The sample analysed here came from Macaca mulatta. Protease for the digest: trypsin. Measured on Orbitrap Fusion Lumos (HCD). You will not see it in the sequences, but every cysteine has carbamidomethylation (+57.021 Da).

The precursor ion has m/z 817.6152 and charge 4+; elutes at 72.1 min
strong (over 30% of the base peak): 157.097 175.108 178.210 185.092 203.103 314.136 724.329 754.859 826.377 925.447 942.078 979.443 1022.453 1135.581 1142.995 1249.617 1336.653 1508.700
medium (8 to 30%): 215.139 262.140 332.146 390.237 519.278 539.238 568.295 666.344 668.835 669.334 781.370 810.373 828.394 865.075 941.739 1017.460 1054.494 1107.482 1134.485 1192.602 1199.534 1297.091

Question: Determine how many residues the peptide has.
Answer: Residues: 31.

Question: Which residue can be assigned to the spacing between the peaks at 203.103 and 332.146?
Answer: The step is 129.043; glutamate (E) has residue mass 129.043 and matches it.

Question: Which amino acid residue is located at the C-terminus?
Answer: Lysine, i.e. K.

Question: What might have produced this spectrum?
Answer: TTELCAGHLAGGTDSCQGDSGGPLVCFEKDK, confident

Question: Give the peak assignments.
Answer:
262.14 y2 +DK
390.24 y3 +K
519.28 y4 +E
666.34 y5 +F
826.38 y6 +C
925.45 y7 +V
1135.58 y9 +PL
568.30 y9++
1192.60 y10 +G
1249.62 y11 +G
1336.65 y12 +S
668.84 y12++
1508.70 y14 +GD
754.86 y14++
1107.48 y21++
1143.00 y22++ +A
1199.53 y23++ +L
941.74 y27+++
979.44 y28+++ +L
1022.45 y29+++ +E
203.10 b2 +TT
332.15 b3 +E
1054.49 b10
810.37 y15-NH3++
1134.49 y22-NH3++
185.09 b2-H2O
314.14 b3-H2O
175.11 a2
669.33 y12++ isotope
942.08 y27+++ isotope

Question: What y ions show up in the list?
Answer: y2, y3, y4, y5, y6, y7, y9, y10, y11, y12, y14, y21, y22, y23, y27, y28 and y29.

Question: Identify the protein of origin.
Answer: Plasminogen (PLG, P12545), residues 741 to 771.